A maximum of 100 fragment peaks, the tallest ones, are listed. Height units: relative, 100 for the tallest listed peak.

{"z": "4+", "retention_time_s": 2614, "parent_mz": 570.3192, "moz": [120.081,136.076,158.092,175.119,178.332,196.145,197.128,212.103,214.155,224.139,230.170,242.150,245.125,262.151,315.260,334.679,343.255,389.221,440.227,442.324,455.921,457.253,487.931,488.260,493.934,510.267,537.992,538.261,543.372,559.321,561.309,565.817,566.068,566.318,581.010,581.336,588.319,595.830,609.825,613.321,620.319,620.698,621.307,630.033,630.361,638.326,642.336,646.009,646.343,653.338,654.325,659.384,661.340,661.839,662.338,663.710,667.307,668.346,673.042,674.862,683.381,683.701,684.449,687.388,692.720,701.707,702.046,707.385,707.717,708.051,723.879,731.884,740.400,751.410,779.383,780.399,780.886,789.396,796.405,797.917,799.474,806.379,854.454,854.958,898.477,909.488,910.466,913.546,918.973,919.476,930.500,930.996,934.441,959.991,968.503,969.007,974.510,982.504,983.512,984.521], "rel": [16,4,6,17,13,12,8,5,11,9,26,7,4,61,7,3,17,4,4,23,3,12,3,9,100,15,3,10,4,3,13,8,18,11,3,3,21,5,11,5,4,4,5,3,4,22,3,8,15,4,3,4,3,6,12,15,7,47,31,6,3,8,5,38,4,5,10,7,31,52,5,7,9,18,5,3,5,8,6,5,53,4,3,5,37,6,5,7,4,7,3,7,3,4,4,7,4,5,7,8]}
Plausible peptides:
- [TMT6plex]-LVEIDNGK[TMT6plex]QREFESR | 99%
Elemental formula: C93[13C]8H166N26[15N]2O31; Calculated mass: 2277.2483 Da; Bond coverage: 11 of 14; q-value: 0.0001; Protein match: Prelamin-A/C (LMNA, P02545); Organism: Homo sapiens; Observed mass: 2277.248 Da
Identified fragments: 120.081 imm. F, 158.092 y1-NH3, 175.119 y1, 230.170 tag ion, 245.125 y2-NH3, 262.151 y2, 315.260 a1, 343.255 b1, 442.324 b2, 455.921 y9+++, 493.934 y10+++, 537.992 b10+++, 538.261 y4, 543.372 a3, 565.817 p-H2O++++, 566.068 p-NH3++++, 566.318 p-NH3++++ isotope, 581.010 b11+++, 630.033 b12+++, 646.009 y14+++, 646.343 y8-NH3++, 667.307 y5, 673.042 b13+++, 674.862 y9-NH3++, 683.381 y9++, 684.449 b4, 702.046 b14+++, 731.884 y10-NH3++, 740.400 y10++, 789.396 y11-NH3++, 797.917 y11++, 799.474 b5, 806.379 y6-NH3, 854.454 y12++, 854.958 y12++ isotope, 910.466 y13-NH3++, 918.973 y13++, 919.476 y13++ isotope, 934.441 y7-NH3, 959.991 y14-NH3++, 968.503 y14++, 969.007 y14++ isotope

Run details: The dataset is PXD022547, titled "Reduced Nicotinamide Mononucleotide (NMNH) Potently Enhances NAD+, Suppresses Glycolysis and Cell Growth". The sample was obtained from Homo sapiens. The sample: material: cultured cells. Enzyme: trypsin. Instrument = Orbitrap Fusion Lumos; fragmentation = HCD.